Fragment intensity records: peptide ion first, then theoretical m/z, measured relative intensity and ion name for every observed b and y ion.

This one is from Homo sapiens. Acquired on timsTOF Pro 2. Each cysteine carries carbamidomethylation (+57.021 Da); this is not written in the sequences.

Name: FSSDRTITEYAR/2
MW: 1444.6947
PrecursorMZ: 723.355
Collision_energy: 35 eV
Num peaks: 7
235.108 999 b2
409.219 855 y3
593.268 539 b5
639.310 644 y5
1037.490 355 b9
1200.553 855 b10
1271.590 670 b11

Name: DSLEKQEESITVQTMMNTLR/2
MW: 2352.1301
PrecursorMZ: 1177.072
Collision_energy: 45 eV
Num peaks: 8
445.193 999 b4
573.288 886 b5
765.375 161 y6
830.389 693 b7
994.481 370 y8
1093.549 886 y9
1159.548 451 b10
1307.681 435 y11

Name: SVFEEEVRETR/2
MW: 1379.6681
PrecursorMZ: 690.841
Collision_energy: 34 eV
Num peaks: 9
276.167 633 y2
405.209 982 y3
561.310 949 y4
660.379 999 y5
721.304 433 b6
976.473 949 b8
1105.516 416 b9
1194.575 450 y9
1206.564 982 b10

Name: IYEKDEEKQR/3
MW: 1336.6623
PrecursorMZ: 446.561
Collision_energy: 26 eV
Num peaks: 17
277.155 93 b2
303.178 80 y2
345.182 71 y5++
402.696 144 y6++
406.197 62 b3
431.272 103 y3
466.743 558 y7++
531.265 477 y8++
534.292 17 b4
560.315 105 y4
612.796 999 y9++
649.319 74 b5
689.358 164 y5
778.362 62 b6
804.385 298 y6
932.480 103 y7
1061.522 32 y8

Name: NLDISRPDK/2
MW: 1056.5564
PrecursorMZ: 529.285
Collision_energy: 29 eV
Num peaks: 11
228.134 122 b2
343.161 218 b3
359.193 120 y3
515.294 93 y4
602.326 361 y5
699.378 65 b6
715.410 395 y6
796.431 23 b7
830.437 999 y7
911.458 49 b8
943.521 117 y8

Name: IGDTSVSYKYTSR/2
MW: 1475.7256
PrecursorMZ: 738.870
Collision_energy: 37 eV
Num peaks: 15
286.140 462 b3
363.199 537 y3
474.219 675 b5
526.262 860 y4
573.288 102 b6
654.357 453 y5
660.320 407 b7
817.420 999 y6
823.383 472 b8
904.452 611 y7
1003.521 305 y8
1090.553 462 y9
1114.542 102 b10
1306.627 416 y11
1363.649 194 y12

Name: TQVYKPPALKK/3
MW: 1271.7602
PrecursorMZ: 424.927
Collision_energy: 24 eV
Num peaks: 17
230.114 194 b2
275.208 128 y2
327.221 386 y6++
329.182 246 b3
388.292 47 y3
391.268 204 y7++
459.329 147 y4
472.800 173 y8++
492.245 159 b4
522.334 504 y9++
556.382 277 y5
586.364 211 y10++
620.340 88 b5
653.434 999 y6
781.529 249 y7
885.483 107 b8
944.593 225 y8